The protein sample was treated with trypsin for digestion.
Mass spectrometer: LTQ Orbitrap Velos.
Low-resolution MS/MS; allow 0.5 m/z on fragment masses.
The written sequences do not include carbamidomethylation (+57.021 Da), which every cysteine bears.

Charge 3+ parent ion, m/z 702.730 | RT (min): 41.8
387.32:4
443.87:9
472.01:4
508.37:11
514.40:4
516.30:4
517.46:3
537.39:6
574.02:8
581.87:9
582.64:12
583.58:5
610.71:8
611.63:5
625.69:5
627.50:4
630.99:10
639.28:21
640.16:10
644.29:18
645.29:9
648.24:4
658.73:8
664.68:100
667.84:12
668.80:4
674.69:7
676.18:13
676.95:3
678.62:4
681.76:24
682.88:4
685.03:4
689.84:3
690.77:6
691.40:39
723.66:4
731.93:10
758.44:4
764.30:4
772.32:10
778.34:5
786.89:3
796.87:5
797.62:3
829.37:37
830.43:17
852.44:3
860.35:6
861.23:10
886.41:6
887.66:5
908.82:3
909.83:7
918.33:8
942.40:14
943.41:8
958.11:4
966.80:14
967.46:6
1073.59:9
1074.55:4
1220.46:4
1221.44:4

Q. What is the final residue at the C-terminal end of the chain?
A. R, that is, arginine.

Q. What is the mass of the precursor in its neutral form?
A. Take the m/z, subtract 1.00728, multiply what remains by 3, and you get 2105.168 Da.

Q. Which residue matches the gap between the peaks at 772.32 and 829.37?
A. Gap 57.05: glycine (G), residue mass 57.02.

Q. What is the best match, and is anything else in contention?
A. {"DRNKPFKFMLGKQEVIR": 0.99}

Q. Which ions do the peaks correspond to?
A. b(7)^2+ (443.87); b(8)-H2O^2+ (508.37); y(4) (516.30); y(9)^2+ (537.39); b(9)^2+ (582.64); y(10)^2+ (610.71); b(10)^2+ (639.28); y(5) (644.29); y(5) iso1 (645.29); y(16)^3+ (664.68); b(11)^2+ (667.84); y(11)^2+ (674.69); b(12)^2+ (731.93); b(6) (758.44); y(6) (772.32); y(13)^2+ (796.87); y(7) (829.37); y(7) iso1 (830.43); b(14)^2+ (860.35); y(14)^2+ (861.23); b(7) (886.41); y(8) (942.40); y(8) iso1 (943.41); b(16)^2+ (966.80); y(9) (1073.59); y(9) iso1 (1074.55)

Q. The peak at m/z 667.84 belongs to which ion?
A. m/z 667.84, ion b(11)^2+, the first 11 residues (DRNKPFKFMLG), charge 2+.

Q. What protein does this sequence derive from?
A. Peptidyl-prolyl cis-trans isomerase FKBP1A (FKBP1A, P62942), residues 42 to 58; it is shared, with other genes numbering 1.